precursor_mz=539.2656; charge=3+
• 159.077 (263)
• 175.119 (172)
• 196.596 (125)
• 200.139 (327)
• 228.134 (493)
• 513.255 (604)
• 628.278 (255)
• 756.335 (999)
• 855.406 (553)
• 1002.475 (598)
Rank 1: TGVNLEFVQDNHSR
Estimated probability: 99%
Mods: none; Molecular formula: C68H106N22O24; Monoisotopic mass: 1614.7750 Da; Intensity explained: 97%; Bonds covered: 7 of 13; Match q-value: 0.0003; Neutral mass: 1614.775 Da
Assignments: 175.12 y1, 513.26 y4, 628.28 y5, 756.34 y6, 855.41 y7, 1002.48 y8, 159.08 b2, 200.14 internal-NL-CO, 228.13 internal-NL

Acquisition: Recorded for this sample: organism: Trichodesmium; material: colonies of mixed morphology; setting: open ocean surface, subtropical Atlantic; extract: SDS protein extract, tryptic digest. Cleavage enzyme: trypsin. Spectra were acquired on Q Exactive HF.